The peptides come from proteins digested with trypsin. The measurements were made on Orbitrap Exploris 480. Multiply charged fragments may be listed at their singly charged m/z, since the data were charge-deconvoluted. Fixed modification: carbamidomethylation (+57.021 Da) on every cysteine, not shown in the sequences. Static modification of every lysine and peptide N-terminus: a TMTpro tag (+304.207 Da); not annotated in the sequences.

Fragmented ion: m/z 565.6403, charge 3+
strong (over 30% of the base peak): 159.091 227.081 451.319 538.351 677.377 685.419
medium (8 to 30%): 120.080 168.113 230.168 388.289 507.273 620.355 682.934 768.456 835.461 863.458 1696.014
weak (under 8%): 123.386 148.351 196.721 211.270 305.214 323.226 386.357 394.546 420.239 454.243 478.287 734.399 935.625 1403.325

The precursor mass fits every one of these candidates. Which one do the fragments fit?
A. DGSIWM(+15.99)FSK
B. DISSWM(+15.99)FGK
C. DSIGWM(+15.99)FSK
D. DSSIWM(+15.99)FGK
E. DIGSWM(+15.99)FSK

DSIGWM(+15.99)FSK, option C.

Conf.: confident
Fragment annotation: 451.319 [y(1)] | 538.351 [y(2)] | 685.419 [y(3)] | 420.239 [b(1)] | 507.273 [b(2)] | 620.355 [b(3)] | 677.377 [b(4)] | 863.458 [b(5)] | 768.456 [y(4)-CH4SO] | 835.461 [a(5)] | 120.080 [F immonium] | 159.091 [W immonium] | 305.214 [cleaved tag]